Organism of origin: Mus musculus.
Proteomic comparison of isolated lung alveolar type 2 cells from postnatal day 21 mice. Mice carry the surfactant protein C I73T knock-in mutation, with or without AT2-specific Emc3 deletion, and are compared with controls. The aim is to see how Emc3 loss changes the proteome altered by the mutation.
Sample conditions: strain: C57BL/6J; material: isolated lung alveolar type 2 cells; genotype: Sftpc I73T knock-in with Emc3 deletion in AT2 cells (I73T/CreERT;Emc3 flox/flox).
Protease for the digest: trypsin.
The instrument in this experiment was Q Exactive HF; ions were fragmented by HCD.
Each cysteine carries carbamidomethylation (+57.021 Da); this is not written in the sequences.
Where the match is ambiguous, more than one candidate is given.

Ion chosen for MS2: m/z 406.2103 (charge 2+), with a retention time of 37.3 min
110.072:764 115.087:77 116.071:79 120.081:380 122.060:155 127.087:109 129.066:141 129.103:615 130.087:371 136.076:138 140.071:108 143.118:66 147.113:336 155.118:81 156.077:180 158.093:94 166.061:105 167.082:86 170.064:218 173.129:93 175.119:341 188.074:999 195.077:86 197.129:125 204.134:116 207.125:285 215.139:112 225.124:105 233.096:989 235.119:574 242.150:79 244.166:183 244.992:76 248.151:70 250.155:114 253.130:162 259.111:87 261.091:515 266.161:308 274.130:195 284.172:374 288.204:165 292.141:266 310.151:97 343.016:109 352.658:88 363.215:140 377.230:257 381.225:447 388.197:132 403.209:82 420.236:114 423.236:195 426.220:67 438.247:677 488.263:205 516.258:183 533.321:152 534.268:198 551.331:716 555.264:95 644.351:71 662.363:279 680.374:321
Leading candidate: MELGPHK 0.99
Mods: none
Chemical formula: C35H58N10O10S
Monoisotopic mass: 810.4058 Da
Mass error: +0.3 ppm
Explained intensity: 48%
Backbone bonds with an ion: 6 of 6
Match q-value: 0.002
Protein match: Carbonyl reductase [NADPH] 2 (Cbr2, P08074)
Protein positions: 165-171
Protein's organism: Mus musculus
Annotated peaks: 110.072 is immonium H; 129.103 is y1-H2O; 130.087 is y1-NH3; 147.113 is y1; 233.096 is a2; 261.091 is b2; 266.161 is y2-H2O; 284.172 is y2; 292.141 is int GPH; 363.215 is y3-H2O; 381.225 is y3; 420.236 is y4-H2O; 438.247 is y4; 551.331 is y5; 662.363 is y6-H2O; 680.374 is y6